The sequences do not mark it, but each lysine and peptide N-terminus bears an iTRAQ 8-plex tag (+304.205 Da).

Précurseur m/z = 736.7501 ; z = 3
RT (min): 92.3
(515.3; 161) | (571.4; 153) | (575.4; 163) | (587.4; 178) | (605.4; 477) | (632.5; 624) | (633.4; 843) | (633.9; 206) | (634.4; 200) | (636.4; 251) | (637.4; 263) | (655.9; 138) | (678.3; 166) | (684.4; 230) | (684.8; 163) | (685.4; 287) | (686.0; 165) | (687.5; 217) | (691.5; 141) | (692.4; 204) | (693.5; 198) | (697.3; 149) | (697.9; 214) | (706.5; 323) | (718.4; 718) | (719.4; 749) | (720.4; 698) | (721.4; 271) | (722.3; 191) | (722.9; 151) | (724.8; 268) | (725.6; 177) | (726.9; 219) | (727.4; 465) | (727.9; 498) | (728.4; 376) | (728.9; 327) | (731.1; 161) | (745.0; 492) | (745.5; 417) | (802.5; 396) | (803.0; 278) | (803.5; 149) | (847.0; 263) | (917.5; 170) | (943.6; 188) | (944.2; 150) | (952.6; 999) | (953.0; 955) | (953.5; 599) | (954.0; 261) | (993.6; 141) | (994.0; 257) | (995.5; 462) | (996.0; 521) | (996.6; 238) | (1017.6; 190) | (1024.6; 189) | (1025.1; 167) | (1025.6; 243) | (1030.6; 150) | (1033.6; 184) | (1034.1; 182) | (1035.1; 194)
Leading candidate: ANDDLKENIAIVER - 0.99
Modified residues: only the fixed ones | Molecular formula: C81[13C]14H162N26[15N]2O31 | Theoretical neutral mass: 2207.2371 Da | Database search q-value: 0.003 | Order not shown by the fragments: A1-D3, L5-K6, N8-I9, I11-V12
Peak annotations: y5 (587.4) | b3 (605.4) | b6^2 (633.4) | b7^2 (697.9) | y10^2 (745.0) | y11^2 (802.5) | b10^2 (847.0) | y8 (943.6) | b12^2 (953.0) | b13^2 (1017.6)

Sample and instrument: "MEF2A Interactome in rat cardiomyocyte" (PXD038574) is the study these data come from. The sample material stems from Rattus norvegicus. Anti-Flag magnetic bead IP, acidic elution, trypsin digestion, iTRAQ 6-plex labelling, pooled, C18 desalting and high-pH reversed-phase fractionation; nano-LC C18 on Orbitrap Fusion with SPS-MS3 quantification. Conditions of this sample: strain: Sprague Dawley; material: primary neonatal cardiomyocytes; treatment: anti-Flag immunoprecipitation; medium: DMEM/F12 with 10% fetal bovine serum; mixed conditions: 3 Flag-MEF2A transfected and 3 non-transfected control IPs. enzyme=trypsin. Tandem mass spectra were obtained on Orbitrap Fusion by means of CID fragmentation. Fragment m/z values are accurate only to about 0.5.